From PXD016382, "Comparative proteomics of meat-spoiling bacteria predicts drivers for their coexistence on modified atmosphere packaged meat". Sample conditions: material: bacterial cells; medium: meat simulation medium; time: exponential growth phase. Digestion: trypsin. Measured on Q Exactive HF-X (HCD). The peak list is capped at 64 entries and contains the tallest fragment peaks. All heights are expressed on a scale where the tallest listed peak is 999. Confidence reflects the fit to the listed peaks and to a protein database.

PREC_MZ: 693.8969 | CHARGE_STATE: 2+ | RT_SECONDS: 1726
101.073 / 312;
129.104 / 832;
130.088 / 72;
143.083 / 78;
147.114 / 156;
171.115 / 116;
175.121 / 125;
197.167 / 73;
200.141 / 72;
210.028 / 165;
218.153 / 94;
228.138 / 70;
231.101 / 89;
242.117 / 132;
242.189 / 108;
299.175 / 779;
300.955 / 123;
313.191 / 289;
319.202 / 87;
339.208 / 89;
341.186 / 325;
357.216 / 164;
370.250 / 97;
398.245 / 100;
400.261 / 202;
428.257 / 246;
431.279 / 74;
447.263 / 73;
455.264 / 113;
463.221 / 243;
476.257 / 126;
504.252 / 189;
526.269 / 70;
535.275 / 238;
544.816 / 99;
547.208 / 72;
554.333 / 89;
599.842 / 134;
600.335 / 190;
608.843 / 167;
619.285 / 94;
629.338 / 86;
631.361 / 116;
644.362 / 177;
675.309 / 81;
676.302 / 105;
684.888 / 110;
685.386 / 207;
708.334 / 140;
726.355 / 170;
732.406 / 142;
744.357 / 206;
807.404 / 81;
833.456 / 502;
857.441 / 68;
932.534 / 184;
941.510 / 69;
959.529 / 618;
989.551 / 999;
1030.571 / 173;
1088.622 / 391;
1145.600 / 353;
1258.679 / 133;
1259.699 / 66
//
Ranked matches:
1. KIDAPSGTAVQTAK (0.90)
PTMs: none
Calculated mass: 1385.7514 Da
Precursor mass error: +20.0 ppm
Bond coverage: 8 of 13
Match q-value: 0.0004
Fragment ions: 147.114 y1 +K, 218.153 y2 +A, 319.202 y3 +T, 447.263 y4 +Q, 959.529 y10, 1030.571 y11 +A, 1145.600 y12 +D, 1258.679 y13 +I, 242.189 b2 +KI, 357.216 b3 +D, 428.257 b4 +A, 129.104 y1-H2O, 130.088 y1-NH3, 200.141 y2-H2O, 941.510 y10-H2O, 339.208 b3-H2O, 400.261 a4, 684.888 p-H2O^2+, 242.117 int PSG, 101.073 imm Q
Further peaks fit a co-eluting peptide: VAQVGVTTAEAGKR (2+, m/z 693.89): 171.115 b2, 175.121 y1, 299.175 b3, 398.245 b4, 431.279 y4, 455.264 b5, 554.333 b6, 631.361 y6, 732.406 y7, 833.456 y8, 932.534 y9, 989.551 y10, 1088.622 y11